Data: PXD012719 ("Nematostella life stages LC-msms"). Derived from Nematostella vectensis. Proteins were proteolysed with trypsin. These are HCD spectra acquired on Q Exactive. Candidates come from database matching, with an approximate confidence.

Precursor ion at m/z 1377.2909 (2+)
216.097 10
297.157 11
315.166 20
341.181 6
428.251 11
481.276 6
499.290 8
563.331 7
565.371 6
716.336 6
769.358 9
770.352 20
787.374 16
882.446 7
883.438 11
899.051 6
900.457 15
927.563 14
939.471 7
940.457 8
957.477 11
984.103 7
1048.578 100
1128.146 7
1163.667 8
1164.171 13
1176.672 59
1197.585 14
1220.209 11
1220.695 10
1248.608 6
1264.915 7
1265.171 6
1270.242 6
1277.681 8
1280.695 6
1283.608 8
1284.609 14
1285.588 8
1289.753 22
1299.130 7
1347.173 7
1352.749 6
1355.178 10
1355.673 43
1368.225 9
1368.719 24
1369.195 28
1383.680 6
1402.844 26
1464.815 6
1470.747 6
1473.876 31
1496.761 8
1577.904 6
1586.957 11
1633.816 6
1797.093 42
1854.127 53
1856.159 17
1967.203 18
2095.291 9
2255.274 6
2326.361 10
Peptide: NTVIAC(cam)GALGPLLALIKPSTSIQFLR
Conf.: 0.99
Other candidates: none
Mods: carbamidomethylation on C6
Elemental formula: C125H213N33O34S
Calculated monoisotopic mass: 2752.5673 Da
Mass error: -0.0 ppm
Explained intensity: 68%
Bond coverage: 15 of 25
Protein match: Importin subunit alpha (NEMVEDRAFT_v1g195115, A7T055)
Protein positions: 192-217
Organism: Nematostella vectensis
Fragment annotation:
216.097 b2
297.157 b3-H2O
315.166 b3
428.251 b4
481.276 b5-H2O
499.290 b5
563.331 y4
716.336 b7
769.358 b8-H2O
770.352 b8-NH3
787.374 b8
882.446 b9-H2O
883.438 b9-NH3
899.051 y16^2
900.457 b9
927.563 y17^2
939.471 b10-H2O
940.457 b10-NH3
957.477 b10
984.103 y18^2
1048.578 y9
1128.146 y21^2
1163.667 y22^2
1164.171 y22^2 isotope
1176.672 y10
1220.209 y23^2
1280.695 b13
1289.753 y11
1402.844 y12
1464.815 b15
1473.876 y13
1577.904 b16
1586.957 y14
1797.093 y16
1854.127 y17
1967.203 y18
2255.274 y21